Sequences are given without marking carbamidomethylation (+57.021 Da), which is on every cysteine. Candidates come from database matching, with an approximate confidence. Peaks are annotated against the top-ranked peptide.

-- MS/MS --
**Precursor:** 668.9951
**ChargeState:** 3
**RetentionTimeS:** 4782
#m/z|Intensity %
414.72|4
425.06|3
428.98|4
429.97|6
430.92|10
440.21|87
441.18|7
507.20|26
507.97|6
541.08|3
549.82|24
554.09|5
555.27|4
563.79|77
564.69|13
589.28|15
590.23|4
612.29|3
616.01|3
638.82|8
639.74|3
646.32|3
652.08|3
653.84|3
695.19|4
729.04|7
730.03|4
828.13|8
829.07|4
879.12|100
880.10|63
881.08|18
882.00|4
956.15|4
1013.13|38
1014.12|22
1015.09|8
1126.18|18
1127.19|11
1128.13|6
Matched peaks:
y7: 879.12
y7 2+: 440.21
b10 2+: 563.79
y7 isotope: 880.10
b9: 1013.13
b9 2+: 507.20
b9 isotope: 1014.12
b10: 1126.18
y10 2+: 589.28
b10 isotope: 1127.19
y11 2+: 638.82
b7: 828.13
b6: 729.04
y4: 554.09
b7 isotope: 829.07
y12 2+: 695.19
b6 isotope: 730.03
b8: 956.15
b5: 616.01
y5-NH3: 652.08
b11 2+: 612.29
y3: 425.06
Leading candidate: N(deam)GEWQIVQGLPIDEYSR (good, 85%); alternatively NGEWQ(deam)IVQGLPIDEYSR (speculative, 10%)
Monoisotopic mass: 2003.9589 Da | Mass error: +2.3 ppm | Cleavages seen: 9 of 16

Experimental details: Protein digestion was performed with trypsin. How were the ions fragmented? By CID. MS2 resolution: low (0.5 m/z tolerance).